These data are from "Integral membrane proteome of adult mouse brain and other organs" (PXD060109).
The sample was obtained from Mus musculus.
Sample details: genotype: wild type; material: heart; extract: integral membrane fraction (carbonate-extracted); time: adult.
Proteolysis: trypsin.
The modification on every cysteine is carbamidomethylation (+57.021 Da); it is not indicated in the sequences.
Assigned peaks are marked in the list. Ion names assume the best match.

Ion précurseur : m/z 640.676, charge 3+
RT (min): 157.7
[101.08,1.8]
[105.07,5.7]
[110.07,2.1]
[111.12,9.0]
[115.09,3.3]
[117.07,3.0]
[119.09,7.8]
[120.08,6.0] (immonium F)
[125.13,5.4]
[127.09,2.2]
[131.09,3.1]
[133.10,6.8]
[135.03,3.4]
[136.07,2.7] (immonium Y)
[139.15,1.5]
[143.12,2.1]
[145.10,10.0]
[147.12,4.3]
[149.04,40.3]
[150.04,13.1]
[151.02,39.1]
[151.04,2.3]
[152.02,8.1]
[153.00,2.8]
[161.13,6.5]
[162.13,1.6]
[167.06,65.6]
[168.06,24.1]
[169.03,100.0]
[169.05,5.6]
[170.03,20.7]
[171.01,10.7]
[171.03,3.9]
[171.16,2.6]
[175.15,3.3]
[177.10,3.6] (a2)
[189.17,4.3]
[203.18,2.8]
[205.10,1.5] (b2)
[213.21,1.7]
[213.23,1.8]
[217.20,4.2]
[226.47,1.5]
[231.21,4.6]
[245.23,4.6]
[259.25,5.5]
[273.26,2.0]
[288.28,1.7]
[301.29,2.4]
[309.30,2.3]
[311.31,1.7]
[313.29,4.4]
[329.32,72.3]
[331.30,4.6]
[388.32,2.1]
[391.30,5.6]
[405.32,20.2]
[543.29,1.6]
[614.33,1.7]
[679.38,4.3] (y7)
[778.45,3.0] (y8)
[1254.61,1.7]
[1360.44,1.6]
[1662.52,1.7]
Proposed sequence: GFSYLVTATTTVGVAYAAK
Est. probability: 60%
Other contenders: n/a
Precursor neutral mass: 1919.006 Da